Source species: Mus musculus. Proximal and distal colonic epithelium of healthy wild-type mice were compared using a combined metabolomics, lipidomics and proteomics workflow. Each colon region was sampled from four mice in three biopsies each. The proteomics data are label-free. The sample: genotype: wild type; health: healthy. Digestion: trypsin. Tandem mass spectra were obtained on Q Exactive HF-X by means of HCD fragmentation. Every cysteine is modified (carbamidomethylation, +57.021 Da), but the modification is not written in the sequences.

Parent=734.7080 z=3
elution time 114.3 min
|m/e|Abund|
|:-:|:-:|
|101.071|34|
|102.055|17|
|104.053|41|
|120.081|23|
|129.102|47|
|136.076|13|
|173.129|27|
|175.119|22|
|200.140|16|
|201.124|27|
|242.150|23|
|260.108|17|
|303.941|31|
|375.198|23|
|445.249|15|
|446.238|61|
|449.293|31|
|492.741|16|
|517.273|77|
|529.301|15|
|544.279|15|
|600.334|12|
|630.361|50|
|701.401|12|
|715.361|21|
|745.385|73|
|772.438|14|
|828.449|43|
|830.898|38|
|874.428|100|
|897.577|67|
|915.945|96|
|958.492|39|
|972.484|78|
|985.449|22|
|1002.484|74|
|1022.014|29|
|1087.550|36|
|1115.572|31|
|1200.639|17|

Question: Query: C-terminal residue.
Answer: It is arginine (R).

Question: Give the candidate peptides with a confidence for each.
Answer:
#1 AKSLEADLMQLQEDLAAAER	confident

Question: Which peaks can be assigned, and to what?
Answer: 175.12 is y1, 375.20 is y3, 446.24 is y4, 517.27 is y5, 630.36 is y6, 745.39 is y7, 874.43 is y8, 1002.48 is y9, 1115.57 is y10, 958.49 is y17²⁺, 200.14 is b2, 529.30 is b5, 600.33 is b6, 715.36 is b7, 828.45 is b8, 1087.55 is b10, 544.28 is b10²⁺, 1200.64 is b11, 985.45 is y9-NH3, 492.74 is y9-H2O²⁺, 173.13 is internal SL-CO, 201.12 is internal SL, 242.15 is internal QL, 260.11 is internal MQ, 101.07 is immonium Q, 102.06 is immonium E, 104.05 is immonium M

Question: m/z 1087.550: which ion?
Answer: Ion: b10. m/z: 1087.550. Corresponds to the first 10 residues (AKSLEADLMQ), charge 1+.